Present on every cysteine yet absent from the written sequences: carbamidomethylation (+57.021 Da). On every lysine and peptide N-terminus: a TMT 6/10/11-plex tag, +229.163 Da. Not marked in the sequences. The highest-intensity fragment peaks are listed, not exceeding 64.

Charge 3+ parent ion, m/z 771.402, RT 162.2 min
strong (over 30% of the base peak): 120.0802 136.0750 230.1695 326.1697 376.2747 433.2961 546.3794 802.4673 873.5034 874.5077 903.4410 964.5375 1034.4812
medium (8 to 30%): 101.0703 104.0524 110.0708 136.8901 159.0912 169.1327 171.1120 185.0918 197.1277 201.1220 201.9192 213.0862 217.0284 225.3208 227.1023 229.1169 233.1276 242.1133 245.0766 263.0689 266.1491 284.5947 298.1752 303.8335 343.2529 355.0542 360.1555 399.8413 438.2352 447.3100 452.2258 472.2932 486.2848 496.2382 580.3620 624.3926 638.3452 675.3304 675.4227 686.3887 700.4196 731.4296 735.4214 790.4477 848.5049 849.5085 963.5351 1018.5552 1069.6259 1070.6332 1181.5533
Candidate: LGCDLDMFLDLDEIGK
Confidence in the match: very high
Chemical formula: C96[13C]8H168N20[15N]2O32S2
Stretches of unproven order: G2-D4, L5-D6, D10-L11
Peak annotations: 433.30 is y2, 120.08 is imm(F), 376.27 is y1, 903.44 is b6, 1034.48 is b7, 230.17 is cleaved tag, 546.38 is y3, 790.45 is y5, 1181.55 is b8, 675.33 is b4, 675.42 is y4, 1018.56 is y7, 360.16 is internal-LDM, 343.25 is b1, 104.05 is imm(M)

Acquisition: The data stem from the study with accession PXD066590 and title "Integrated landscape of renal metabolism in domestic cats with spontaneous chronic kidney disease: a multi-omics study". The material is from Felis catus. Sample conditions: material: kidney cortex. The protease here was trypsin. The instrument in this experiment was Orbitrap Fusion Lumos.